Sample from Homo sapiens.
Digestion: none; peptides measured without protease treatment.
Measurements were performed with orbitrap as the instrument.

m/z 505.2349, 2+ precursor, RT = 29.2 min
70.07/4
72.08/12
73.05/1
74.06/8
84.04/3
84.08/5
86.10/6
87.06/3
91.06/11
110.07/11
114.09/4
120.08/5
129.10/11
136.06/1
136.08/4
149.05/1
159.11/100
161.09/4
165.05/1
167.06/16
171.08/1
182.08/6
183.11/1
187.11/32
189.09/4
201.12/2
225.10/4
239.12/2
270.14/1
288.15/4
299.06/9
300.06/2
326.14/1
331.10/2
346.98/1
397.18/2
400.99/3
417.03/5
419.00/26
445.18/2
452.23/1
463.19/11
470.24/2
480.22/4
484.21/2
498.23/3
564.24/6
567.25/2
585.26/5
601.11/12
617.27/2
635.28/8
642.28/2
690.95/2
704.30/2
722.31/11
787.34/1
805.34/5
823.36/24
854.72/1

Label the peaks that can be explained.
182.08 (y1+ +Y) | 326.14 (y3+ +SG) | 463.19 (y4+ +H) | 564.24 (y5+ +T) | 635.28 (y6+ +A) | 722.31 (y7+ +S) | 823.36 (y8+ +T) | 187.11 (b2+ +SV) | 288.15 (b3+ +T) | 445.18 (y4-H2O+) | 617.27 (y6-H2O+) | 704.30 (y7-H2O+) | 805.34 (y8-H2O+) | 270.14 (b3-H2O+) | 159.11 (a2+) | 161.09 (int. TS-CO) | 171.08 (int. TS-H2O) | 183.11 (int. VT-H2O) | 189.09 (int. TS) | 201.12 (int. VT) | 225.10 (int. HS) | 239.12 (int. TH) | 397.18 (int. SATH) | 72.08 (imm. V) | 74.06 (imm. T) | 110.07 (imm. H) | 136.08 (imm. Y)

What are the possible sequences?
SVTSATHSGY
Reliability: very strong, 99%
Could also be: n/a

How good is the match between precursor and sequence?
The deviation from the calculated m/z of 505.2329 is +4.0 ppm.

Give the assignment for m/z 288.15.
That's b3+ at m/z 288.15, in other words the first 3 residues (SVT), charge 1+.